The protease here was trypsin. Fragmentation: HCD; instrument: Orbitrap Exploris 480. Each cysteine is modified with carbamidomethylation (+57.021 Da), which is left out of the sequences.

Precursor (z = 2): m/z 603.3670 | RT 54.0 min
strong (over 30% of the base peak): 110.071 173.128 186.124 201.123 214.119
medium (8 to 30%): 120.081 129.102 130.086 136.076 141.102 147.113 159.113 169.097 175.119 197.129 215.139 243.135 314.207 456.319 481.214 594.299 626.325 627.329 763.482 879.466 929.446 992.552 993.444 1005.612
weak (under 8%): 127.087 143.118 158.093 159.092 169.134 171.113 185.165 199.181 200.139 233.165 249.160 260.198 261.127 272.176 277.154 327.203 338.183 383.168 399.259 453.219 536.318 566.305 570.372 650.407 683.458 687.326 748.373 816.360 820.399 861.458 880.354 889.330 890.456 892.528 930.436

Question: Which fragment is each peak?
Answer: 147.11 -> y1 +K | 260.20 -> y2 +I | 456.32 -> y4 +PV | 650.41 -> y6 +GH | 763.48 -> y7 +I | 892.53 -> y8 +E | 1005.61 -> y9 +L | 201.12 -> b2 +TV | 314.21 -> b3 +L | 129.10 -> y1-H2O | 130.09 -> y1-NH3 | 173.13 -> a2 | 110.07 -> imm. H

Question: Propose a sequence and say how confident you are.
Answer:
1. TVLEIGHPVIK, probability 0.99

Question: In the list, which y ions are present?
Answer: y1, y2, y4, y6, y7, y8 and y9.